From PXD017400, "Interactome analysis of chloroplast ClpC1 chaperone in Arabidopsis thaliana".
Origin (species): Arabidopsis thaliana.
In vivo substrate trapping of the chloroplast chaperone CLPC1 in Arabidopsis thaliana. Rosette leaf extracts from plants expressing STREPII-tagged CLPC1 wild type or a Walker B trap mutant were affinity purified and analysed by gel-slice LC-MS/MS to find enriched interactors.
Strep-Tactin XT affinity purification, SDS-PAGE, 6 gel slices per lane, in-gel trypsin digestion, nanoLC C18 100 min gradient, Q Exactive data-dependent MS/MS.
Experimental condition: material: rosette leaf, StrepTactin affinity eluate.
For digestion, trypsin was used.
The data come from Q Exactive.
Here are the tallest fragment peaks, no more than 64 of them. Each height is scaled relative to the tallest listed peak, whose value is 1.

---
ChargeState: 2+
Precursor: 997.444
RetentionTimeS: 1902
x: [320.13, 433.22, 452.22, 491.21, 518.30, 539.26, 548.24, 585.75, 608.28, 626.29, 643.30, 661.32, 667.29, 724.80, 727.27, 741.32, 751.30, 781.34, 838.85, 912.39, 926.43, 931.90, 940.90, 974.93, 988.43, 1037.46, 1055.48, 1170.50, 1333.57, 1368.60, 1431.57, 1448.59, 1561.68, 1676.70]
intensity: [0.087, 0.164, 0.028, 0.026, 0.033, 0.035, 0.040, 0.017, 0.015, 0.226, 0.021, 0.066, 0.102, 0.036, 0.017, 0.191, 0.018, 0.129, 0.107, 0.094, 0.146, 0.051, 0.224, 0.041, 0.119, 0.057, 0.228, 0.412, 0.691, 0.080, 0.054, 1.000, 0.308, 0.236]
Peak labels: 452.22 is y3; 539.26 is y4; 626.29 is y5; 741.32 is y6; 926.43 is y7; 1055.48 is y8; 1170.50 is y9; 585.75 is y9(2+); 1333.57 is y10; 667.29 is y10(2+); 1448.59 is y11; 724.80 is y11(2+); 1561.68 is y12; 781.34 is y12(2+); 1676.70 is y13; 838.85 is y13(2+); 912.39 is y14(2+); 940.90 is y15(2+); 661.32 is b6; 1368.60 is b11; 608.28 is y5-18; 1037.46 is y8-18; 1431.57 is y11-17; 931.90 is y15-18(2+); 643.30 is b6-18; 988.43 is parent-18(2+); 320.13 is int(GFD)
Shortlist: {"IGFDLDYDEK[+57.0215]DSSYNR": "75%"}
Measured neutral mass: 1992.873 Da